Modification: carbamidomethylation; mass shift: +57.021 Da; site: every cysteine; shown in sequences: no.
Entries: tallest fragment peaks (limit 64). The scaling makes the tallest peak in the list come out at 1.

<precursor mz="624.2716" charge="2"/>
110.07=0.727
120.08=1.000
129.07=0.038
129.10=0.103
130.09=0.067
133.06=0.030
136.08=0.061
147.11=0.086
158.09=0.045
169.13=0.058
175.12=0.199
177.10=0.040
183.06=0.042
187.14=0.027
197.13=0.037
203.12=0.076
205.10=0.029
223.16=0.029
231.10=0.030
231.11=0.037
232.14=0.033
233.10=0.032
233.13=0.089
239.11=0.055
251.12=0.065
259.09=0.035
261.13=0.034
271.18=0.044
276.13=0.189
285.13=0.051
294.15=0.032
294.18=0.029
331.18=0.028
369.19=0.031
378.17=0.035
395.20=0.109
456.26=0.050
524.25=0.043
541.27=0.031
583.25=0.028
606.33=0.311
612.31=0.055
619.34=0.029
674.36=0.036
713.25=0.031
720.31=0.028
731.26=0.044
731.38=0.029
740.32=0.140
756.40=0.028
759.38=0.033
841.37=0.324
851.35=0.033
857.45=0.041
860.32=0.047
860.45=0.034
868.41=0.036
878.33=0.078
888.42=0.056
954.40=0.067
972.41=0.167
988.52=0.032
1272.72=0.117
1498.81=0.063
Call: AGFMTDTEYGR
How sure: 0.99
Molecular formula: C53H78N14O19S | Calculated monoisotopic mass: 1246.5288 Da | Precursor mass error: -0.2 ppm | Matched intensity: 46% | Bond coverage: 8 of 10 | Observed mass: 1246.529 Da
Assigned peaks:
immonium F 120.08
b2 129.07
immonium Y 136.08
y1-NH3 158.09
y1 175.12
internal GF-CO 177.10
internal GF 205.10
internal TE 231.10
y2 232.14
internal MT 233.10
b3 276.13
y3-NH3 378.17
y3 395.20
y4 524.25
y6 740.32
y7 841.37
y8-H2O 954.40
y8 972.41

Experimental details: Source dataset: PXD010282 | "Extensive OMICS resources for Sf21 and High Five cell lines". The study's record names Spodoptera frugiperda and Trichoplusia ni. The sample: strain: Sf21; material: cells; extract: tryptic peptides, high pH reversed-phase prefractionated; method: MaxQuant Andromeda peak list, HCD FTMS. Digestion enzyme: trypsin. Peaks come from MaxQuant's processed lists, in which most multiply charged fragments are given as 1+.